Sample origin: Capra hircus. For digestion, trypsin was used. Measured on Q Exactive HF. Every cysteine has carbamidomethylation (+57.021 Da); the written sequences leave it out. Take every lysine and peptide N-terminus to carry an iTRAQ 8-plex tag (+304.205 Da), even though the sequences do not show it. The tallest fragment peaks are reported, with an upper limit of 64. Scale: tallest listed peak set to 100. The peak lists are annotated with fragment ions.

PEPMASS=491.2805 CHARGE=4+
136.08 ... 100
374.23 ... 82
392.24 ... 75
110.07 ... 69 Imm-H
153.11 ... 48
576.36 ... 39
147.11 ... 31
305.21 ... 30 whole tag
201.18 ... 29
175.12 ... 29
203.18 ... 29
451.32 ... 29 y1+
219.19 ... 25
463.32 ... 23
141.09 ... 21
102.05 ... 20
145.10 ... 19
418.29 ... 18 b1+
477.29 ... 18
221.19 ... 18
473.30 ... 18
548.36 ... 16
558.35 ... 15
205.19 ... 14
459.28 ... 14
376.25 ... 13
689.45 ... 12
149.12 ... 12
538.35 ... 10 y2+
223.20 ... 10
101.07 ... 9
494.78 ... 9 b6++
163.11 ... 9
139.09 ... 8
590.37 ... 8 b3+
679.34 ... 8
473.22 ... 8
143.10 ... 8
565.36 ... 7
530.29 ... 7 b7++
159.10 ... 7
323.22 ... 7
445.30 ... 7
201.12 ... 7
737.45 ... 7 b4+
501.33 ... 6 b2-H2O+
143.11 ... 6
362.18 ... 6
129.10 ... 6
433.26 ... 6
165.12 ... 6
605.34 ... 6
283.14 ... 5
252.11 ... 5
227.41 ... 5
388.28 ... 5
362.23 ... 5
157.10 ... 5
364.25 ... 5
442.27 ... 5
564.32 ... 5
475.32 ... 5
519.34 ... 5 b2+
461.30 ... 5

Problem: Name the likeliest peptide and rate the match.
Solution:
  ITAFHNAHDLSK: 99%